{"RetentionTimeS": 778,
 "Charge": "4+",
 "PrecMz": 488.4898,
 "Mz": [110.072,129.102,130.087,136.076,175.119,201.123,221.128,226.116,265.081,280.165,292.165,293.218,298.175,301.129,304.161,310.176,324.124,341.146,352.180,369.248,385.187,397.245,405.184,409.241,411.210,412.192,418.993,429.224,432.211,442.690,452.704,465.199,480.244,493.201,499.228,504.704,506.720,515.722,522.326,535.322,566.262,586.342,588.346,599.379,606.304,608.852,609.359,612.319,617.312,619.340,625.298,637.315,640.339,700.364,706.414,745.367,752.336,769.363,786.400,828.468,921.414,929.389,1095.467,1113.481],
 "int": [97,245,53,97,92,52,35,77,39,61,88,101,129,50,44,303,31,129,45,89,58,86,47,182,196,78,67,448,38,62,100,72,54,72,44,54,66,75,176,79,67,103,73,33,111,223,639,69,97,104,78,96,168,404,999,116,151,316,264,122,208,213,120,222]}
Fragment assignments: y2 310.176, y3 409.241, y4 522.326, y5 609.359, y6 706.414, b2 292.165, b3 429.224, b6 769.363, b6 2+ 385.187, b7 929.389, b7 2+ 465.199, b8 2+ 515.722, y1-H2O 129.102, y1-NH3 130.087, b3-H2O 411.210, b3-NH3 412.192, b5-NH3 637.315, b6-NH3 752.336, b8-H2O 2+ 506.720, b9-H2O 1113.481, int. SL 201.123, int. PQ 226.116, int. PSL-H2O 280.165, int. PSL 298.175, int. YH 301.129, int. PQD 341.146, int. PSLV 397.245, imm H 110.072, imm Y 136.076
Top hit: KYHPQDC(cam)TTNPSLVYK
Confidence: 0.99
Modifications: carbamidomethylation on C7 | Chemical formula: C86H131N23O27S | Monoisotopic mass: 1949.9305 Da | Precursor mass error: -0.2 ppm | From protein: Transaldolase (CHLRE_01g032650v5, A0A2K3E6V1) | Taxon: Chlamydomonas reinhardtii | Precursor neutral mass: 1949.930 Da

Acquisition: organism=Chlamydomonas reinhardtii. Recorded for this sample: material: cells, membrane-enriched pellet; treatment: control (UV-B blocked); time: 16 h; medium: High Salt Medium. Digestion enzyme: trypsin. Tandem mass spectra were obtained on Q Exactive HF.